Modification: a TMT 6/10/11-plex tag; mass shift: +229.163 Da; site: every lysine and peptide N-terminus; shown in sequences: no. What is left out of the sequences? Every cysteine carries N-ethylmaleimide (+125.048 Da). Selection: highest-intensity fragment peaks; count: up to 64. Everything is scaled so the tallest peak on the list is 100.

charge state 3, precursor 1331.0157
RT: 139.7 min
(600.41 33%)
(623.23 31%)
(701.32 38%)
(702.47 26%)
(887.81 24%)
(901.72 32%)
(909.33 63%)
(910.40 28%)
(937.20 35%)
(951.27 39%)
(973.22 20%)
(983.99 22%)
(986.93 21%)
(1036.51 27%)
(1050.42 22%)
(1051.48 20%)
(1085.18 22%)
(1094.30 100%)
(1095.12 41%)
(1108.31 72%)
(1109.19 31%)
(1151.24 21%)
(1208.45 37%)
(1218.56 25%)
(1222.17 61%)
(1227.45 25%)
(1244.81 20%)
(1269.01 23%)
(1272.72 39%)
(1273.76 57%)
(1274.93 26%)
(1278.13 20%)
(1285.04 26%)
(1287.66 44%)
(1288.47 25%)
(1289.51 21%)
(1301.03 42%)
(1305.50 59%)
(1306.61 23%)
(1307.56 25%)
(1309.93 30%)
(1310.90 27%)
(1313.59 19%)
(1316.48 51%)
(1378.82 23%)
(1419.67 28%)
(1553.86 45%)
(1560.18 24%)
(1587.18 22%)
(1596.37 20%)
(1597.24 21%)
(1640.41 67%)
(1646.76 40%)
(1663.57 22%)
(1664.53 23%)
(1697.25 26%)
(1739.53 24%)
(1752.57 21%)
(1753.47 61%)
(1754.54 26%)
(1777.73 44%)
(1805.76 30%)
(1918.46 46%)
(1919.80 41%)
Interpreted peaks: nothing assigned
Candidate: no peptide assigned
Neutral mass: 3990.025 Da

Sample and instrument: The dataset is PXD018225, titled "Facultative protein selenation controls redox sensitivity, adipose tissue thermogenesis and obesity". Biological source: Mus musculus. The proteins had been digested by trypsin. The spectra come from LTQ Orbitrap Velos, and fragmentation was by CID. Fragments were measured at unit resolution, so match them within 0.5 m/z.